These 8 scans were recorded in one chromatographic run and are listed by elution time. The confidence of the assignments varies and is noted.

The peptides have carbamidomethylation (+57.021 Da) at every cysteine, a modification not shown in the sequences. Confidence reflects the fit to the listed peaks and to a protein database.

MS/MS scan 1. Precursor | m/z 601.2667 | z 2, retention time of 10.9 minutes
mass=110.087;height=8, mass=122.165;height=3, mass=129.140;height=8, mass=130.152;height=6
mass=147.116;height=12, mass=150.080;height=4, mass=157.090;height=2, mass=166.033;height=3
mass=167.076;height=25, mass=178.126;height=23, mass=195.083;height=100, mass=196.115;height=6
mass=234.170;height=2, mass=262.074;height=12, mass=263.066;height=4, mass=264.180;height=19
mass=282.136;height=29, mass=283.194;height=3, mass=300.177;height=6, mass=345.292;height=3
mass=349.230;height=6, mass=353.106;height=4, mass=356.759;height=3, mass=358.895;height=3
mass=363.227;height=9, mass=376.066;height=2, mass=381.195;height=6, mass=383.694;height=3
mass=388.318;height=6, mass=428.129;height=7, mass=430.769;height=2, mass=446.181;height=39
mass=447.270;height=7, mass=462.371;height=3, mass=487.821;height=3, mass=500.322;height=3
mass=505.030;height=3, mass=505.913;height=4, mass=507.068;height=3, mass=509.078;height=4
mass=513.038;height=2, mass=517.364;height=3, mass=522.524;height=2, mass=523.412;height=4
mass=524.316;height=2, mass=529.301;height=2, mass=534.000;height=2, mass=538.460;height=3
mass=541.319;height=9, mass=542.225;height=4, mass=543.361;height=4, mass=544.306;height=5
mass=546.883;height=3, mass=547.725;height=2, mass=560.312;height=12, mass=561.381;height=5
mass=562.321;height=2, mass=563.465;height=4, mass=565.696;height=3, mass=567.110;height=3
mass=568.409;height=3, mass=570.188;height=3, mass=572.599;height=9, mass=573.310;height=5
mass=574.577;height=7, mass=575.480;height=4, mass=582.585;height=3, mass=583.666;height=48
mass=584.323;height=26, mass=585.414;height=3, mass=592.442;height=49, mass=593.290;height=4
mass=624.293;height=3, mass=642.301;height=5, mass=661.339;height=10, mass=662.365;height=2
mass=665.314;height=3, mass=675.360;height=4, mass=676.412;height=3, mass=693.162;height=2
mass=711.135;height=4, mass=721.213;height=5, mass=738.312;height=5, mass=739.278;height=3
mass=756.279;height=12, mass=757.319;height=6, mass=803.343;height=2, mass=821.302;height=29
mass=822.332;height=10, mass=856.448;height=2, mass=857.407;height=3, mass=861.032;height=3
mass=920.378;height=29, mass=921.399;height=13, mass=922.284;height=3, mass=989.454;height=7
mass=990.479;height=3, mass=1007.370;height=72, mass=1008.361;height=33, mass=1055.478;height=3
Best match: GHSVCTNPSDK [toss-up, 60%]
Annotated peaks: b4 381.20, b7-H2O 738.31, b7-NH3 739.28, y7-H2O 803.34, y9-H2O 989.45

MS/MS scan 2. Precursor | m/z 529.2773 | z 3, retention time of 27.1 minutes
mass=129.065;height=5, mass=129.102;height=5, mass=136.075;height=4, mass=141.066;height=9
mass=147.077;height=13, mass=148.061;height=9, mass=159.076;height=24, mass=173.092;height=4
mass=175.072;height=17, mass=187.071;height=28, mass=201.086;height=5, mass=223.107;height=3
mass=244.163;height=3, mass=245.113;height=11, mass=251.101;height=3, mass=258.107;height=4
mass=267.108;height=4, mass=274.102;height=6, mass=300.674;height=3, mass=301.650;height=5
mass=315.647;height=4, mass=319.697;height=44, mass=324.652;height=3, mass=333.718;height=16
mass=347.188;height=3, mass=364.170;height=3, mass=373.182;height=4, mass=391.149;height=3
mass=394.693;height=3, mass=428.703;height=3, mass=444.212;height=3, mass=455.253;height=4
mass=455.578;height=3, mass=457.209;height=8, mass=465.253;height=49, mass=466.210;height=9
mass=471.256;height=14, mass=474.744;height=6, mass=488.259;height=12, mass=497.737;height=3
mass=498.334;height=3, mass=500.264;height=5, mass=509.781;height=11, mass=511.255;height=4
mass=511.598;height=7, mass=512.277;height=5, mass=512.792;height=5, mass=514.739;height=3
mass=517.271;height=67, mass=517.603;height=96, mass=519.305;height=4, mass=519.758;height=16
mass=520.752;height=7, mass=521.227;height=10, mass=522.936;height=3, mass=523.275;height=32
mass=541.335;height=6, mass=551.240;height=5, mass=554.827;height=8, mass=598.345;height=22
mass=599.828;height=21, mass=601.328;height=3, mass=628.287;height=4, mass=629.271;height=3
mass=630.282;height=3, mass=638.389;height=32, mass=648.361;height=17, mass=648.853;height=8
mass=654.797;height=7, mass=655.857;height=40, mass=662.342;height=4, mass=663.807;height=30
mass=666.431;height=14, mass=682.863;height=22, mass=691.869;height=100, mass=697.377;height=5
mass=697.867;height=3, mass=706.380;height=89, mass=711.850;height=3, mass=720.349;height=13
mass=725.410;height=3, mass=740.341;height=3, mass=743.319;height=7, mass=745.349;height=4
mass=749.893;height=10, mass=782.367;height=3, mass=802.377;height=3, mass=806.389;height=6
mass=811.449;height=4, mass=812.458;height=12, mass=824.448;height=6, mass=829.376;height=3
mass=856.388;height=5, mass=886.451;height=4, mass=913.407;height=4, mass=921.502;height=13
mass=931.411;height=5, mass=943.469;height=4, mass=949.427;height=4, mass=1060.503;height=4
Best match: GESPPTPPGQPPISPK [very likely, 90%]
Modifications: none | Backbone bonds with an ion: 5 of 15
Annotated peaks: y1-H2O 129.10, a2 159.08, b2 187.07, y2 244.16, b3 274.10, y6^2 319.70, p-H2O^3 523.28, y5 541.34, b6-H2O 551.24, y12-NH3^2 599.83, y6 638.39, y13-NH3^2 648.36, y14-NH3^2 691.87, b8-H2O 745.35, b9-H2O 802.38, b10-NH3 931.41

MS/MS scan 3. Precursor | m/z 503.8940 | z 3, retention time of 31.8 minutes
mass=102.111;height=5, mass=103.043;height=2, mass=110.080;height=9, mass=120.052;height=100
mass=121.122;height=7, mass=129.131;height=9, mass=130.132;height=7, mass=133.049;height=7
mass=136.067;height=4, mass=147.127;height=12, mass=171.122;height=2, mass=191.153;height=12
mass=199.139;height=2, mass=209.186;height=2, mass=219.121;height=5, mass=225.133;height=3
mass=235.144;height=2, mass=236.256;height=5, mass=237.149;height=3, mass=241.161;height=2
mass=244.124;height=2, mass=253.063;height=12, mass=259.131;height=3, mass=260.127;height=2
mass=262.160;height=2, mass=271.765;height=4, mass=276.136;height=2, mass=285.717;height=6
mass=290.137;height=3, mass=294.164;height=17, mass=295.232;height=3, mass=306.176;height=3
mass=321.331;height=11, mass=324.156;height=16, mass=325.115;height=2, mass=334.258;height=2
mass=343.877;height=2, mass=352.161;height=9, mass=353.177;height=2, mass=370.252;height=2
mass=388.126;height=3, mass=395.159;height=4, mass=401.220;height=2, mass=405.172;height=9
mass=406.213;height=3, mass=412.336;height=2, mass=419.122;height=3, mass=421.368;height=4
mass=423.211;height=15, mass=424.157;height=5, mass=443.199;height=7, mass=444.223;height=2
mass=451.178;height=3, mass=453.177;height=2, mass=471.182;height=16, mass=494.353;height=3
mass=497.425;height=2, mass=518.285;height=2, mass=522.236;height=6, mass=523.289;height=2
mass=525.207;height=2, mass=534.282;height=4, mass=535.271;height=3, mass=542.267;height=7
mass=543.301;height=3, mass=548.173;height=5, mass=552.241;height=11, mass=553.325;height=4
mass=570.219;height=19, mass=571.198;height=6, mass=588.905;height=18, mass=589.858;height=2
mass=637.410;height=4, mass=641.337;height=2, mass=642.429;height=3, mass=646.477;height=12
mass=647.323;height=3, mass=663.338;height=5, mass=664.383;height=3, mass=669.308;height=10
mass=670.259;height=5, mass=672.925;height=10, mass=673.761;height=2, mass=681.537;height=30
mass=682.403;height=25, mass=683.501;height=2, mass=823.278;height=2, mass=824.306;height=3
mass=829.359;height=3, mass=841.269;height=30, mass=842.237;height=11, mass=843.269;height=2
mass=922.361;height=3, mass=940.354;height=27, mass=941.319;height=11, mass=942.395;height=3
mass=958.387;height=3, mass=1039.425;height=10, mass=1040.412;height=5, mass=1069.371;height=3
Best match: FADHVVCEEEFK [toss-up, 60%]
Annotated peaks: y6-NH3 824.31, b7 829.36

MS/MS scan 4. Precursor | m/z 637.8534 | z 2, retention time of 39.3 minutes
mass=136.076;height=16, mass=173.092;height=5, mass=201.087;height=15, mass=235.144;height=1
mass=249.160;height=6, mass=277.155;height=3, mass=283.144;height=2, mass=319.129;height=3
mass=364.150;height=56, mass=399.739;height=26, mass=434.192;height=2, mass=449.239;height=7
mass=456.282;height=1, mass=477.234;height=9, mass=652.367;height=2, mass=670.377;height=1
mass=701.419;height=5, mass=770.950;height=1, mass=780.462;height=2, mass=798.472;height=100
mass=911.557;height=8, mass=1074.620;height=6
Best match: AEYLPPSVASIK [very likely, 90%]
Modifications: none | Backbone bonds with an ion: 4 of 11
Annotated peaks: imm(Y) 136.08, a2 173.09, b2 201.09, YL-CO internal 249.16, YL internal 277.16, b3 364.15, y8^2 399.74, a4 449.24, y9^2 456.28, b4 477.23, y7 701.42, y8-H2O 780.46, y8 798.47, y9 911.56, y10 1074.62

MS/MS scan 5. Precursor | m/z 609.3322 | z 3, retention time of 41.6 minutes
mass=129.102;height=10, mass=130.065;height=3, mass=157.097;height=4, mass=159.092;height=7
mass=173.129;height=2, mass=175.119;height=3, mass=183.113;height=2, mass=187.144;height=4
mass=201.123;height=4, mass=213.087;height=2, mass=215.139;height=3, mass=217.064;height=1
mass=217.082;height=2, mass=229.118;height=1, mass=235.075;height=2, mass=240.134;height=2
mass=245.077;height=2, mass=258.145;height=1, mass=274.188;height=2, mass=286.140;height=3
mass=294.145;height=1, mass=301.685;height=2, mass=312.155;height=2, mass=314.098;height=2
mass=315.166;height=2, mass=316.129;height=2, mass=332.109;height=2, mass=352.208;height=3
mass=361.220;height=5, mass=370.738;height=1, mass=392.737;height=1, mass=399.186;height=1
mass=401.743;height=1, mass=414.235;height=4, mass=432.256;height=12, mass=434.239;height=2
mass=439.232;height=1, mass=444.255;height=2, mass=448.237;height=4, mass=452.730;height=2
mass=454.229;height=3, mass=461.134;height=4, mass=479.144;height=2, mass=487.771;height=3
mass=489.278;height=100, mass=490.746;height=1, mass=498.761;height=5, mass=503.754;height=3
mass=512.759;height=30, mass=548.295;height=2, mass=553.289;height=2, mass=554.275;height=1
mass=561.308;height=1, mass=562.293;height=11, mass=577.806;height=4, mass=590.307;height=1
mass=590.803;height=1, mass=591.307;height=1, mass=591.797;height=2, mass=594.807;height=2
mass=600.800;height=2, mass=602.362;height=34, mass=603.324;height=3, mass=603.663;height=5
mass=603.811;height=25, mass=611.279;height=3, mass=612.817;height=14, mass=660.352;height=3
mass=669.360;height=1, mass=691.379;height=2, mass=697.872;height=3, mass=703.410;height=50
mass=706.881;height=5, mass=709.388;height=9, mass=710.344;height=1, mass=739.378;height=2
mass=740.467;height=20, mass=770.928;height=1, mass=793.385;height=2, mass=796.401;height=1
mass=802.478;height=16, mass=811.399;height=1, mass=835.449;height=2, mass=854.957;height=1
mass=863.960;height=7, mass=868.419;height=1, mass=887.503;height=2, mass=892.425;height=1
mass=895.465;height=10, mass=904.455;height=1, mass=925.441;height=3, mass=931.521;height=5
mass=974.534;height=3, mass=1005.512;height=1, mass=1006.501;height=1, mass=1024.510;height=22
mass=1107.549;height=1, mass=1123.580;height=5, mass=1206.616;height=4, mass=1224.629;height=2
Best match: VGEKPPTWEVTLGASVR [near certain, 99%]
Modifications: none | Backbone bonds with an ion: 14 of 16
Annotated peaks: a2 129.10, b2 157.10, imm(W) 159.09, VT-CO internal 173.13, y1 175.12, VT-H2O internal 183.11, TL-CO internal 187.14, VT internal 201.12, TL internal 215.14, EV internal 229.12, a3 258.15, y2 274.19, b3 286.14, y6^2 301.69, GEK internal 315.17, WE internal 316.13, y7^2 352.21, y3 361.22, y8-H2O^2 392.74, y8^2 401.74, b4 414.24, y4 432.26, b8-H2O^2 439.23, b8^2 448.24, y5 489.28, b9-H2O^2 503.75, b9^2 512.76, b10-H2O^2 553.29, b10^2 562.29, y6 602.36, p-H2O^3 603.32, p-H2O^3+i 603.66, b11-H2O^2 603.81, PPTWE internal 611.28, b11^2 612.82, b12-H2O^2 660.35, b12^2 669.36, b7-H2O 691.38, b13^2 697.87, y7 703.41, y13^2 706.88, b7 709.39, y14^2 770.93, y8 802.48, y15^2 835.45, y16-H2O^2 854.96, y16^2 863.96, b8 895.47, y9 931.52, b9-H2O 1006.50, b9 1024.51, b10 1123.58, b11-H2O 1206.62, b11 1224.63

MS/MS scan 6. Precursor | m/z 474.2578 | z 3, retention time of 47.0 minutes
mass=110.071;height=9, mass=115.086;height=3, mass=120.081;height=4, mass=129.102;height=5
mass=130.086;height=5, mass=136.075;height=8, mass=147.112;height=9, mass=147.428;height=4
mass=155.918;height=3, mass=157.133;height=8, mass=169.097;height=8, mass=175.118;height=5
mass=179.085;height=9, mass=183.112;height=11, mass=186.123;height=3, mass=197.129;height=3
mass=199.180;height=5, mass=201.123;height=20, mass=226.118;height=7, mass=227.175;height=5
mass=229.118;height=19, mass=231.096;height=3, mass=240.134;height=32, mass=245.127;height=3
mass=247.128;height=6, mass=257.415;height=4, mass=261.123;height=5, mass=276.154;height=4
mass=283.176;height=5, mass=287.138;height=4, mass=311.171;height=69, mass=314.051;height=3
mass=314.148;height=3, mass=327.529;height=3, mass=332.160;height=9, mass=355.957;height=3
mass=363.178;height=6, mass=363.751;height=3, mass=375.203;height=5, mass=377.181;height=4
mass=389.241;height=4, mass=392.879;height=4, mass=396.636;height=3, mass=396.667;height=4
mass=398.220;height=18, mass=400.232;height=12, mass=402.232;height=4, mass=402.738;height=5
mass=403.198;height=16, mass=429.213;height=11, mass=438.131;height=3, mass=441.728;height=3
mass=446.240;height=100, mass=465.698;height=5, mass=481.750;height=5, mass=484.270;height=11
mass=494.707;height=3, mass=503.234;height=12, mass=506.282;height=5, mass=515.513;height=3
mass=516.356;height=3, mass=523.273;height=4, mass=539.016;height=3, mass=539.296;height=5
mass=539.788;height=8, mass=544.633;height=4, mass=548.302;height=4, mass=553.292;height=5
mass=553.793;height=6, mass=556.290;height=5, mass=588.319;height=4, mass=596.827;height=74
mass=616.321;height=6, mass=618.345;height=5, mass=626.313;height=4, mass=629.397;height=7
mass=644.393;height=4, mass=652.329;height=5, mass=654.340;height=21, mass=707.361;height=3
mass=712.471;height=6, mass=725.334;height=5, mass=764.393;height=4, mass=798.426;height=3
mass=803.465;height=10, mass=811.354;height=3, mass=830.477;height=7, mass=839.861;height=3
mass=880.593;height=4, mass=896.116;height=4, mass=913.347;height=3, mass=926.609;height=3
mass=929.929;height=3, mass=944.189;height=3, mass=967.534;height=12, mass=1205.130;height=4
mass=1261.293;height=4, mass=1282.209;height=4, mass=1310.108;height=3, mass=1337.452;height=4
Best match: IDPQHWAALLEK [near certain, 99%]
Modifications: none | Backbone bonds with an ion: 9 of 11
Annotated peaks: imm(H) 110.07, y1-H2O 129.10, y1-NH3 130.09, y1 147.11, a2 201.12, b2 229.12, y2 276.15, b5-H2O^2 287.14, PQH internal 363.18, y3 389.24, y10^3 398.22, y8^2 484.27, y9-H2O^2 539.30, y9-NH3^2 539.79, y9^2 548.30, y10-NH3^2 588.32, y10^2 596.83, y6 644.39, y11^2 654.34, y7 830.48, y8 967.53

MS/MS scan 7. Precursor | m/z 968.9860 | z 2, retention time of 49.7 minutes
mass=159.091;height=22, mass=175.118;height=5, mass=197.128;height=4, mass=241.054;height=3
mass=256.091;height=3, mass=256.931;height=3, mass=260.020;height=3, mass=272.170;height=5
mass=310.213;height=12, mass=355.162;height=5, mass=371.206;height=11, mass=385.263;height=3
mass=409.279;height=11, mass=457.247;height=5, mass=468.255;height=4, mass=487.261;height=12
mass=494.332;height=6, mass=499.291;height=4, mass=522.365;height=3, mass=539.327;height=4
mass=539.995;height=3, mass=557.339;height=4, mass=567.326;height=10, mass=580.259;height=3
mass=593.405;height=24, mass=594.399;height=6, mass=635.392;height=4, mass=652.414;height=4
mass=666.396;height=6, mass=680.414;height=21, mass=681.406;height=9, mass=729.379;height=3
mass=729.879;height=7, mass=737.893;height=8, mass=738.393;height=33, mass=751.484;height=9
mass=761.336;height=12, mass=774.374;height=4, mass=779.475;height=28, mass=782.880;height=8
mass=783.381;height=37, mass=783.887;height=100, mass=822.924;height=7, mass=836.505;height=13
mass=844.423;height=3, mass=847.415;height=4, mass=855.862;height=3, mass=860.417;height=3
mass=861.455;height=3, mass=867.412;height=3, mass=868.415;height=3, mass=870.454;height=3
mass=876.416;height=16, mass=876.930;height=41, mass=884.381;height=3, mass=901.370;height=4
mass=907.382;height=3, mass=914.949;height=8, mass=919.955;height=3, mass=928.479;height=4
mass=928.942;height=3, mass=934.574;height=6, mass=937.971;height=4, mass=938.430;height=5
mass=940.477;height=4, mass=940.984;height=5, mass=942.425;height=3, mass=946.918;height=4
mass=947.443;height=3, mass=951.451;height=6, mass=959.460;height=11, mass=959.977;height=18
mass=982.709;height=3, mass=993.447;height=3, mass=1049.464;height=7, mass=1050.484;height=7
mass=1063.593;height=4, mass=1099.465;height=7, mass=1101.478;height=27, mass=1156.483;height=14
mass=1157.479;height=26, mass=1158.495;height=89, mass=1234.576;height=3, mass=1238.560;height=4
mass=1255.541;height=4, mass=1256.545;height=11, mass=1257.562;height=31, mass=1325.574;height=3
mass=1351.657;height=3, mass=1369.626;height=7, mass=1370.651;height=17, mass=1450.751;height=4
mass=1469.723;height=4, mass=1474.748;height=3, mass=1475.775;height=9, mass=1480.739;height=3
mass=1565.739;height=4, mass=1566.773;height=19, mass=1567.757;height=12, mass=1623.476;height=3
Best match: LAWPVLVGPQDGGCPGSAR [near certain, 99%]
Modifications: only the fixed ones | Backbone bonds with an ion: 10 of 18
Annotated peaks: imm(W) 159.09, y1 175.12, PV internal 197.13, PVL internal 310.21, b3 371.21, PVLV internal 409.28, b4 468.26, y5 487.26, b5 567.33, a6 652.41, b6 680.41, a7 751.48, y8 761.34, b7 779.48, y16^2 783.89, b8 836.51, y17-NH3^2 868.42, y17^2 876.93, p-H2O^2 959.98, y11 1101.48, y12 1158.50, y13 1257.56, y14 1370.65, y15 1469.72, y16 1566.77

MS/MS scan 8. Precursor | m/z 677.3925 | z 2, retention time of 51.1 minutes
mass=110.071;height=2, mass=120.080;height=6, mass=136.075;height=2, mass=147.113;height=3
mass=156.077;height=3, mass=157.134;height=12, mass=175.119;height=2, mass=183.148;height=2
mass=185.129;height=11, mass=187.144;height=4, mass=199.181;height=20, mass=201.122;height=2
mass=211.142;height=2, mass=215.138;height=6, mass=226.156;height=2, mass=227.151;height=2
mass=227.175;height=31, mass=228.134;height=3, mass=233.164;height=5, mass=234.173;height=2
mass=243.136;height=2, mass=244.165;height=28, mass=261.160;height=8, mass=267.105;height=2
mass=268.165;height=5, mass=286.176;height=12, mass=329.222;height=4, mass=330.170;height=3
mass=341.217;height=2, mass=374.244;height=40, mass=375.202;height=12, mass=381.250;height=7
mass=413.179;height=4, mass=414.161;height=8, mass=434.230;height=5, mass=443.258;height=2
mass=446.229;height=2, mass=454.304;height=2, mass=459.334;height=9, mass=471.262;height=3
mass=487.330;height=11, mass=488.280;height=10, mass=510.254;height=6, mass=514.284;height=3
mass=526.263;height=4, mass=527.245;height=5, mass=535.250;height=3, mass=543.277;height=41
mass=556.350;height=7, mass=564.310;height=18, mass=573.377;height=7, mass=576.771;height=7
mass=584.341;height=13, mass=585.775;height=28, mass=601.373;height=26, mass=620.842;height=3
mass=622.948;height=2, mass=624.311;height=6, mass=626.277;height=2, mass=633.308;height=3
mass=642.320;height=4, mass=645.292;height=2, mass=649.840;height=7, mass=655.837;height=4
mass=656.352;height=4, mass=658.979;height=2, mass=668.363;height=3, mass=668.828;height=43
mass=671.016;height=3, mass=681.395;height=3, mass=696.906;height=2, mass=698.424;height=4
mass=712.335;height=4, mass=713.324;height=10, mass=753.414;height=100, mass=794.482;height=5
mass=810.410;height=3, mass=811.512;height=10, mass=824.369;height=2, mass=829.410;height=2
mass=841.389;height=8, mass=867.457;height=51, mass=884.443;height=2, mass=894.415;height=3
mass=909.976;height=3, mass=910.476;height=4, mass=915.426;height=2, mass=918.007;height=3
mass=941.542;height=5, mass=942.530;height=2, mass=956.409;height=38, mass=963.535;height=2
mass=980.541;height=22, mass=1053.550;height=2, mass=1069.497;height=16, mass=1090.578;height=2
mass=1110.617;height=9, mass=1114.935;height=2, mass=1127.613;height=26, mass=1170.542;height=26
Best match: ILFLNPIPSDPK [near certain, 99%]
Modifications: none | Backbone bonds with an ion: 10 of 11
Annotated peaks: imm(F) 120.08, y1 147.11, a2 199.18, y2-H2O 226.16, b2 227.18, LN internal 228.13, LF-CO internal 233.16, y2 244.17, LF internal 261.16, b3 374.24, FLN internal 375.20, y8^2 434.23, y4 446.23, a4 459.33, b4 487.33, PIPSD internal 510.25, y5 543.28, y10^2 564.31, a5 573.38, b5-NH3 584.34, b5 601.37, y11^2 620.84, y6 656.35, b6-NH3 681.40, b6 698.42, y7 753.41, b7-NH3 794.48, b7 811.51, y8 867.46, y9 980.54, b10 1110.62, y10 1127.61

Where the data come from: Experimental condition: run type: standard. For these spectra the fragmentation method was HCD. These are synthetic peptides, not a digest.